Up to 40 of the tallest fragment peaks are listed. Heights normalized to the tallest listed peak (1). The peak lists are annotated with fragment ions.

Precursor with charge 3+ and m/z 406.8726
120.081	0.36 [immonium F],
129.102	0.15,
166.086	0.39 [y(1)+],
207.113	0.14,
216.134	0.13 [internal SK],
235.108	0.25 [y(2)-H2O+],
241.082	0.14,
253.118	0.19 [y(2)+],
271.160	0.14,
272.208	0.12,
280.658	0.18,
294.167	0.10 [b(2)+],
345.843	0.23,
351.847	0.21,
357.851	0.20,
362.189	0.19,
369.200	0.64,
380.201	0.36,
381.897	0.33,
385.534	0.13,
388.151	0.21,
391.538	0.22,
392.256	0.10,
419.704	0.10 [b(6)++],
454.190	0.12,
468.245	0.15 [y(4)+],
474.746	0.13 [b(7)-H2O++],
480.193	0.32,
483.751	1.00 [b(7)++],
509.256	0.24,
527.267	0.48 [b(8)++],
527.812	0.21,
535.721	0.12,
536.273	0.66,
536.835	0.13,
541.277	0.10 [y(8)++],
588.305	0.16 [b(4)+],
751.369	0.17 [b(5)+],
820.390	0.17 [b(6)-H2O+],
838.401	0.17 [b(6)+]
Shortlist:
  HRFFYSKSF (confident, 99%)
Chemical formula: C60H79N15O13
Intensity explained: 43%
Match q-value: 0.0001
Protein match: Cyclin-L1 (CCNL1, Q9UK58)
Location: 112-120
Measured neutral mass: 1217.596 Da
Order not fixed by the main ion series: none

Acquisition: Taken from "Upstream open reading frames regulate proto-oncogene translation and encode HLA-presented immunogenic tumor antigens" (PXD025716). The sample derives from Homo sapiens. Undigested sample; no protease applied. MS/MS fragmentation: CID.